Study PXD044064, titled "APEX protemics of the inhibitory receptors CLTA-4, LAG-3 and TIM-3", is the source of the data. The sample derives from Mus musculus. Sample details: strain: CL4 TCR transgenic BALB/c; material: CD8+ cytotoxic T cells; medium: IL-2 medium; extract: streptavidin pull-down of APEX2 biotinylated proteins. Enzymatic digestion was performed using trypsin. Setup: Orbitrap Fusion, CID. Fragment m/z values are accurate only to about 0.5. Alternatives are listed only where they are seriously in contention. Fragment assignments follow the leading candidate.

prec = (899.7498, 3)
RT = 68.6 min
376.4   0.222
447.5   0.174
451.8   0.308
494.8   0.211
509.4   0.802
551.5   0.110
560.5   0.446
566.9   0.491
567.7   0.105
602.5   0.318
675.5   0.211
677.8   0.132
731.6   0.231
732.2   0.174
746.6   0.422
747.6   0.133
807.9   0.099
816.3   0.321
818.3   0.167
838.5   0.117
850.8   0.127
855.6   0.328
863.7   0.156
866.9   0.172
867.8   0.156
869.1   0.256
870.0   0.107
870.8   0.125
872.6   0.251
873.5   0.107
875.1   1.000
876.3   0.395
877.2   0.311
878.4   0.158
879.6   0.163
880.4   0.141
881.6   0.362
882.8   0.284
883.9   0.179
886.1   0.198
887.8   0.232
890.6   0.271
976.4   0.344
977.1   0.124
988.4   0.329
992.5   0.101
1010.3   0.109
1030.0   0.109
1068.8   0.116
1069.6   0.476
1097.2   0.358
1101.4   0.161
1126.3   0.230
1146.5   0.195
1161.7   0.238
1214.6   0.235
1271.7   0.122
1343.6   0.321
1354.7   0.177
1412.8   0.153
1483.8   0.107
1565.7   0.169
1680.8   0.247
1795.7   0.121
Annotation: 376.4 y1+ | 447.5 y2+ | 560.5 y3+ | 675.5 y4+ | 746.6 y5+ | 451.8 y6++ | 509.4 y7++ | 566.9 y8++ | 602.5 y9++ | 1354.7 y10+ | 677.8 y10++ | 1483.8 y11+ | 855.6 y13++ | 1010.3 y16++ | 816.3 b4+ | 988.4 b6+ | 494.8 b6++ | 1101.4 b7+ | 551.5 b7++ | 1214.6 b8+ | 1343.6 b9+ | 1565.7 b11+ | 1680.8 b12+ | 1795.7 b13+ | 976.4 b14++ | 1069.6 b16++ | 1126.3 b17++ | 1161.7 b18++ | 747.6 y5+ isotope
Possible peptides:
- [+229.1629]-EC[+57.0215]C[+57.0215]HGDLLEC[+47.9847]ADDRADLAK[+229.1629]: good
Modified residues: a TMT 6/10/11-plex tag on the N-terminus, carbamidomethylation on C2, carbamidomethylation on C3, trioxidation on C10 and a TMT 6/10/11-plex tag on K19
Elemental formula: C102[13C]8H179N29[15N]2O41S3
Error: +1.1 ppm
Explained intensity: 52%
Neutral mass: 2696.228 Da
Residues the ladder does not order: E1-C3, G5-D6